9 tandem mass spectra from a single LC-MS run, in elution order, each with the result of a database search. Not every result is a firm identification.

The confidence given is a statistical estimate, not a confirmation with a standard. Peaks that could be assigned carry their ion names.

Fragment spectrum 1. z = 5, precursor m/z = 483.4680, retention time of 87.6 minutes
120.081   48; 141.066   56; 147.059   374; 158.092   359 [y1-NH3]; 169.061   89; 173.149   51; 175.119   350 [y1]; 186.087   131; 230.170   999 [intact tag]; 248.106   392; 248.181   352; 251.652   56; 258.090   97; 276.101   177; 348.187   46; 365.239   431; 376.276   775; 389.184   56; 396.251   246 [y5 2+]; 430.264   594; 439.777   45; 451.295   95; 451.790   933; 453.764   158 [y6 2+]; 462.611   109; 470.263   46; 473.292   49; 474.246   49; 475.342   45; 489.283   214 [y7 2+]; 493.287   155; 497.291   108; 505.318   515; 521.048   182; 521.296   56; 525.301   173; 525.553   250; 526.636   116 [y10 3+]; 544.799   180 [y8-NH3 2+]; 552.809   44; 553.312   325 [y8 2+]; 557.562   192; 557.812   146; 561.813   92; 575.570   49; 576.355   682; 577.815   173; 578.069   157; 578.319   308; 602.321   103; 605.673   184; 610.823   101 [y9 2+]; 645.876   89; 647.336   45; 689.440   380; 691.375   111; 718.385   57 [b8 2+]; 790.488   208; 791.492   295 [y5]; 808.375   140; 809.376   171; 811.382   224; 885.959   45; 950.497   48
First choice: (tmt)-NAEQYK(tmt)DQADK(tmt)ASTR picked at isotope +1
Certainty: 0.98
Share of listed intensity explained: 25%
Bond coverage: 7 of 14
Measured neutral mass: 2412.304 Da (M+1 peak)

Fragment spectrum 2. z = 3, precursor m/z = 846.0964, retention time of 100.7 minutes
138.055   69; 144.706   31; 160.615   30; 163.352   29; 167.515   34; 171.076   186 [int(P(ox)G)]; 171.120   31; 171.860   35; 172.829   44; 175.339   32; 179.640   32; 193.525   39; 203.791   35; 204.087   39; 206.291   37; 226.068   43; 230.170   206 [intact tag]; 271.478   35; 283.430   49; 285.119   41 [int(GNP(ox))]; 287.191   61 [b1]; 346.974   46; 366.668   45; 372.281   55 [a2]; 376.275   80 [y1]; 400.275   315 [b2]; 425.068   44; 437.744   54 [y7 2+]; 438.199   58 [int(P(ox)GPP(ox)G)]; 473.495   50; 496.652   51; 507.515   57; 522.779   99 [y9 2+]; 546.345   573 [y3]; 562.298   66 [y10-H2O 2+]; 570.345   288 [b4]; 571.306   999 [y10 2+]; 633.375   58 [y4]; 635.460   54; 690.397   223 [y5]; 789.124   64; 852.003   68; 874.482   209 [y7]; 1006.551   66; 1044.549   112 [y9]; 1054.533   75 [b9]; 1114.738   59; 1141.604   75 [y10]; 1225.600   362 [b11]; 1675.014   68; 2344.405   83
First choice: (tmt)-GLP(ox)GP(ox)P(ox)GSNGNP(ox)GPP(ox)GPSGSP(ox)GK(tmt)
Certainty: 0.75
Could also be: something unlisted, 0.25
Measured neutral mass: 2535.267 Da

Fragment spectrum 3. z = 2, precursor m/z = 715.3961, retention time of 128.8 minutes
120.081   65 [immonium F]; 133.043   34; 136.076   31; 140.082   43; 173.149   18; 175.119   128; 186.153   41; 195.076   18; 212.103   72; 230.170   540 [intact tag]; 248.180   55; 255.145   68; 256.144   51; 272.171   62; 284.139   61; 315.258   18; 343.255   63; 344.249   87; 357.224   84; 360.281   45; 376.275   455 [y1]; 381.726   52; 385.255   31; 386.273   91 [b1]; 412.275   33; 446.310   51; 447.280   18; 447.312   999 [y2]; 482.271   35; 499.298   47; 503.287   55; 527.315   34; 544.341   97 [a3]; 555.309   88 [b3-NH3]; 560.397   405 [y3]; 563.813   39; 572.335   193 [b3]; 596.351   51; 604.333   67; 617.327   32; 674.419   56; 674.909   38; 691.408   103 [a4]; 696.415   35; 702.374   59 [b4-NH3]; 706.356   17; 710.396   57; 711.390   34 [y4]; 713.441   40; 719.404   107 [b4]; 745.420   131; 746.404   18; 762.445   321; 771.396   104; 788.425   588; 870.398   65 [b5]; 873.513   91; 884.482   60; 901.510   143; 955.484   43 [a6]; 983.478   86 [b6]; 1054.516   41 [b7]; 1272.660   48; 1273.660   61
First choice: (tmt)-RGEFC(triox)IAK(tmt)
Certainty: 0.90
Mass error: -1.7 ppm
Share of listed intensity explained: 51%
Bond coverage: 6 of 7
Measured neutral mass: 1428.778 Da

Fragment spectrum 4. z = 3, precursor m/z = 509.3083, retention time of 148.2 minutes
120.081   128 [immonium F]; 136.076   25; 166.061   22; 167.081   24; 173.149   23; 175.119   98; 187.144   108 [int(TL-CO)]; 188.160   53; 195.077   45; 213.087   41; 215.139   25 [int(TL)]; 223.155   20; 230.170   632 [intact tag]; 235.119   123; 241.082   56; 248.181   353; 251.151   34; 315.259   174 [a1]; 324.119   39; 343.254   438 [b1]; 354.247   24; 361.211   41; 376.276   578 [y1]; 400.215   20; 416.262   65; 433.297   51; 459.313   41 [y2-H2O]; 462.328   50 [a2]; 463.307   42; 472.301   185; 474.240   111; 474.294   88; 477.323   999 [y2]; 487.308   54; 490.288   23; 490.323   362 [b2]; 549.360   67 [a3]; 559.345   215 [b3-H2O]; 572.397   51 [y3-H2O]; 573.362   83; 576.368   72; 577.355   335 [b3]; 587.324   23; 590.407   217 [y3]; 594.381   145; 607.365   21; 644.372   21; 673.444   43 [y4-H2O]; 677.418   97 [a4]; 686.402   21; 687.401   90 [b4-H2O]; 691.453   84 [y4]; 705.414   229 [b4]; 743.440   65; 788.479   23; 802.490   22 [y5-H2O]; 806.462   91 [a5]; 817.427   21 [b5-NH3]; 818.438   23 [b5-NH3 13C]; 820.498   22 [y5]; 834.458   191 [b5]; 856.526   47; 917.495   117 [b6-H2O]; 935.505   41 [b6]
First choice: (tmt)-IFSQETLTK(tmt) picked at isotope +1
Certainty: 0.99
Share of listed intensity explained: 72%
Bond coverage: 8 of 8
Measured neutral mass: 1524.903 Da (M+1 peak)

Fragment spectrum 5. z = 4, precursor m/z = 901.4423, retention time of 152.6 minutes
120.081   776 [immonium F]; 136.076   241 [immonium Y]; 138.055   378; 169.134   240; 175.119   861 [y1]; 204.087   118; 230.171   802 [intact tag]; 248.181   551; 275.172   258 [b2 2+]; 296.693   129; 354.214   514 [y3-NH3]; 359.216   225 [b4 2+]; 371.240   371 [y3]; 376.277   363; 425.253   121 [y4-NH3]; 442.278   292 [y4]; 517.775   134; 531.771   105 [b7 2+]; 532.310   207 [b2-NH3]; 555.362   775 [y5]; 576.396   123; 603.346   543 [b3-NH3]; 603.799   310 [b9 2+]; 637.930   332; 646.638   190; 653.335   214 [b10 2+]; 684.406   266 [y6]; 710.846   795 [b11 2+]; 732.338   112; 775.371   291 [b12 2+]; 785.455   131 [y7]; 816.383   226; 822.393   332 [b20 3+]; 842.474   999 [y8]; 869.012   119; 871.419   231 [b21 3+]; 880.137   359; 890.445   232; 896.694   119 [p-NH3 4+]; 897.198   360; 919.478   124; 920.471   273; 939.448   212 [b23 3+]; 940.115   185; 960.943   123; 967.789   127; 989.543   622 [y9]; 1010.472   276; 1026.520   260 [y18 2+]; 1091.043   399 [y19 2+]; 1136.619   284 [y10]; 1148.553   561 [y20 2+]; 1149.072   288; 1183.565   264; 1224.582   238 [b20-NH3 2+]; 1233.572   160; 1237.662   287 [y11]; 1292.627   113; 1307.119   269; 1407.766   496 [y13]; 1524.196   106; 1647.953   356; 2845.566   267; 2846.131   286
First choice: (tmt)-YRAPQGC(cam)SGVDEC(cam)ARQEGLTFFGTELAPVR picked at isotope +2
Certainty: 0.85
Could also be: (tmt)-YRAPQGC(cam)SGVDEC(cam)ARQ(deam)EGLTFFGTELAPVR picked at isotope +1, 0.10
Deamidation and a 13C precursor both add about 1 Da.
Share of listed intensity explained: 65%
Bond coverage: 18 of 29
Measured neutral mass: 3601.740 Da (M+2 peak)

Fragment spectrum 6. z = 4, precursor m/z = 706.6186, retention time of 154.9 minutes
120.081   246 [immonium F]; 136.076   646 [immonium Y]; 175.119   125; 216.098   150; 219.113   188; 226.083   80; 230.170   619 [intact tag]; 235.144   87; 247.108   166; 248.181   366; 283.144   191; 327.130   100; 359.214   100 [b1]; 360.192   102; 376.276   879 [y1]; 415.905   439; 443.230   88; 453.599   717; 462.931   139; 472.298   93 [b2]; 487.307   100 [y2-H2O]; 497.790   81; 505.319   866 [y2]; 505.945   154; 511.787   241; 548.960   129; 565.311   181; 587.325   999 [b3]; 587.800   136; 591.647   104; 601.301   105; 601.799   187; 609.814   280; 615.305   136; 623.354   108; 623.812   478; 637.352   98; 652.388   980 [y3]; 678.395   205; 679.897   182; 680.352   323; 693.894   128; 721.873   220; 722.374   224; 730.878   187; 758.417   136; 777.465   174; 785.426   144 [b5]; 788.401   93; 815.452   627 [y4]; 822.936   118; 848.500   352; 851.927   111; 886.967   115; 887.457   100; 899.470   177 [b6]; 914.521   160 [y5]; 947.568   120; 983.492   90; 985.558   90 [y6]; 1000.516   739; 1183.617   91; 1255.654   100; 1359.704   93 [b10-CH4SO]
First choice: (tmt)-ELDPTNM(ox)TYITNQAAVYFEK(tmt) picked at isotope +1
Certainty: 0.85
Could also be: something unlisted, 0.15
Share of listed intensity explained: 43%
Bond coverage: 11 of 19
Measured neutral mass: 2822.445 Da (M+1 peak)

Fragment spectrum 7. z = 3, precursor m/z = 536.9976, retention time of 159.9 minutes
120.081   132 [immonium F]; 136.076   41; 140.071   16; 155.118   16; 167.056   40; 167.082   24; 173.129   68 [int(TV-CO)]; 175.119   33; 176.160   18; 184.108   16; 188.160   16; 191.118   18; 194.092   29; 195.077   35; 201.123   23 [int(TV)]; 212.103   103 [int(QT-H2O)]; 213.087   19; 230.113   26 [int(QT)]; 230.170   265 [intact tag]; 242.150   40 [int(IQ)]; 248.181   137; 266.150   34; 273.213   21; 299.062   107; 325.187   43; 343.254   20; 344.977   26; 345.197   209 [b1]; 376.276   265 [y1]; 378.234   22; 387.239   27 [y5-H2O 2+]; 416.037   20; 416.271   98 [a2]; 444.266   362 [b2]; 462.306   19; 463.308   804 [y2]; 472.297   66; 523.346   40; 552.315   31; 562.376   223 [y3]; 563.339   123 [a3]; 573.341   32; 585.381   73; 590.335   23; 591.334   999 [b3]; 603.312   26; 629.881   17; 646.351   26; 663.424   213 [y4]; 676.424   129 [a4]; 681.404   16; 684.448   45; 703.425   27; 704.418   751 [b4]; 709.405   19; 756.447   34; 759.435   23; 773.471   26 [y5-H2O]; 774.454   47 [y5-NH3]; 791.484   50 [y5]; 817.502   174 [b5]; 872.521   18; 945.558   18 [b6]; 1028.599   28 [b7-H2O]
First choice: (tmt)-DVFIIQTVSK(tmt) picked at isotope +1
Certainty: 0.99
Share of listed intensity explained: 80%
Bond coverage: 9 of 9
Measured neutral mass: 1607.971 Da (M+1 peak)

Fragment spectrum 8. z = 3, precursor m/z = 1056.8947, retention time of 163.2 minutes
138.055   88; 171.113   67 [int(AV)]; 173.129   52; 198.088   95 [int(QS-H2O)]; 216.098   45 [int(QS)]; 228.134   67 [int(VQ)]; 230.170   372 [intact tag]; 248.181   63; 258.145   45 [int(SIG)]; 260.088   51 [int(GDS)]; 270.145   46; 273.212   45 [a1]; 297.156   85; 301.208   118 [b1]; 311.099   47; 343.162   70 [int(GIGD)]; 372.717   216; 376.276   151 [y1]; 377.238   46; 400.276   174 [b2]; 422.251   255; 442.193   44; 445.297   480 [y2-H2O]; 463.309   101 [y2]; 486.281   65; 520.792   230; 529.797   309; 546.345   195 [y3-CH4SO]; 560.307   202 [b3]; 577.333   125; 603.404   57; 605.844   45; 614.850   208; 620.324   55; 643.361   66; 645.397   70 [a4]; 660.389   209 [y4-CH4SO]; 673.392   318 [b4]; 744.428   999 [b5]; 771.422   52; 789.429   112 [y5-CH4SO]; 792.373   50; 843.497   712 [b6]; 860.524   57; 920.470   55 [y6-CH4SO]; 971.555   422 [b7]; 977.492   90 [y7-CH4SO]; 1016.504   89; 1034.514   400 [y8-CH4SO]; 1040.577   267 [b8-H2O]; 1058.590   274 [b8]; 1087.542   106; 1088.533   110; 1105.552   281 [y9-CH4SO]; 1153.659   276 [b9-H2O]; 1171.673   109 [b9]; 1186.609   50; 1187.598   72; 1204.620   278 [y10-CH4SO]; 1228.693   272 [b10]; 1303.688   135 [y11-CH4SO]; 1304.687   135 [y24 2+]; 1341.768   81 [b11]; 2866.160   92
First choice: (tmt)-AVC(cam)LAVQSIGIGDSSIVVAGGMENM(ox)SK(tmt) picked at isotope +1
Certainty: 0.55
Could also be: (tmt)-AVC(cam)LAVQSIGIGDSSIVVAGGM(ox)ENMSK(tmt) picked at isotope +1, 0.45
The peaks do not settle the modification site.
Measured neutral mass: 3167.662 Da (M+1 peak)

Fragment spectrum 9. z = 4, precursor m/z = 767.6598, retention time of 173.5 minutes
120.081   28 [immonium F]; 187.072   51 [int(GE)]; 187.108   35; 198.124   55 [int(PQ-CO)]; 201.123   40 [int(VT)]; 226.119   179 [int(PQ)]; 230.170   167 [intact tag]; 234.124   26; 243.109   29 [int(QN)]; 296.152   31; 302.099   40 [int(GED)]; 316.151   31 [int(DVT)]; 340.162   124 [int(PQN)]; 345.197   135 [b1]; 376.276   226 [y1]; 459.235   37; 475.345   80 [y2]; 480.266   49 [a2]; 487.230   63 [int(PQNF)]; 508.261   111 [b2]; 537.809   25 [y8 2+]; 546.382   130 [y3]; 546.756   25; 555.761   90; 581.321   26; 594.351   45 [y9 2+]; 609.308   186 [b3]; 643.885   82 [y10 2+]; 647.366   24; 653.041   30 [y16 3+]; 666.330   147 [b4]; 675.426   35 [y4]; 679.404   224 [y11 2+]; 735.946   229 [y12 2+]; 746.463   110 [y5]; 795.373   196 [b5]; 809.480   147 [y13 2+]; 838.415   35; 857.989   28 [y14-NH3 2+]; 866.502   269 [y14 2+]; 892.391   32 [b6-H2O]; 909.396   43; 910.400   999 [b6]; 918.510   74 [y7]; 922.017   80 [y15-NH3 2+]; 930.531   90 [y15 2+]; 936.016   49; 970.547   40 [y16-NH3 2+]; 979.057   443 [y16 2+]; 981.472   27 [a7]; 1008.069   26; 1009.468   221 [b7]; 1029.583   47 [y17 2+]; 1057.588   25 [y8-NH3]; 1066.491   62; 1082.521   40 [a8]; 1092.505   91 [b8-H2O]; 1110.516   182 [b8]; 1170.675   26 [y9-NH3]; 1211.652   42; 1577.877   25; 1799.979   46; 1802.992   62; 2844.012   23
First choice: (tmt)-DYTGEDVTPQNFLAVLRGDAEAVK(tmt) picked at isotope +1
Certainty: 0.99
Share of listed intensity explained: 89%
Bond coverage: 22 of 23
Measured neutral mass: 3066.610 Da (M+1 peak)

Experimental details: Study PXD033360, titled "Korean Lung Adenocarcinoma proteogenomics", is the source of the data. The biological material was derived from Homo sapiens. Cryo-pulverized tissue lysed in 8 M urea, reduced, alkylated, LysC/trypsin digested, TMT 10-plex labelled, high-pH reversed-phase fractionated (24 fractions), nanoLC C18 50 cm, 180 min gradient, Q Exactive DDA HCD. Recorded for this sample: material: lung tissue; clinical group: never-smoker lung adenocarcinoma without EGFR or ALK alteration; extract: tryptic peptides, high-pH reversed-phase fraction, global proteome; fraction: 17. The protease here was trypsin. Spectra were recorded on Q Exactive using HCD fragmentation.